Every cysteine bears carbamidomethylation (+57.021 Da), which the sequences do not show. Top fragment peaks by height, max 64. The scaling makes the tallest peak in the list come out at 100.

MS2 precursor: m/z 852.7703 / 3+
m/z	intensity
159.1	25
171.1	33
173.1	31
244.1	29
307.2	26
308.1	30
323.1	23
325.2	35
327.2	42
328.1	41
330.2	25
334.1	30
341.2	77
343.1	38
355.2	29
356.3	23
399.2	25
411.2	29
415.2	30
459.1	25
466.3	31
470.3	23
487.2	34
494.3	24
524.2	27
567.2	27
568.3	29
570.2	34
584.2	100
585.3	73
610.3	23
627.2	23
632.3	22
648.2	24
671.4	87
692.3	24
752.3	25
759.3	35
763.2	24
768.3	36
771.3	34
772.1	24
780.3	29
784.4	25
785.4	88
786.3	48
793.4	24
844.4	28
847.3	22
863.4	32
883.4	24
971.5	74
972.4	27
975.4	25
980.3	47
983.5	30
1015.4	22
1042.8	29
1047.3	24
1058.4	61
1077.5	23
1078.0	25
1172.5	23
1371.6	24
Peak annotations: 487.2 = y4, 244.1 = y4 2+, 584.2 = y5, 671.4 = y6, 785.4 = y7, 971.5 = y8, 1058.4 = y9, 1371.6 = y12, 844.4 = b8, 793.4 = b15 2+, 567.2 = y5-NH3, 768.3 = y7-NH3, 784.4 = b15-H2O 2+, 173.1 = a2, 470.3 = b5-H2O or y4-NH3, 159.1 = imm. W, 786.3 = y7 isotope, 972.4 = y8 isotope
Putative peptide: VTTSVINEVLEEAISWNSPPTNR (high, 90%)
Formula: C111H178N30O39; Precursor mass error: +0.9 ppm; Matched intensity: 36%; Backbone bonds with an ion: 8 of 22; Species: Trichodesmium erythraeum; Stretches of unproven order: V1-E8, V9-E11, E12-I14, P20-R23

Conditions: Species of origin: Trichodesmium erythraeum IMS101. The sample: strain: IMS101. Digestion of the proteins employed trypsin. Data were collected on Orbitrap Fusion. The fragment scans are low resolution (about ±0.5 m/z).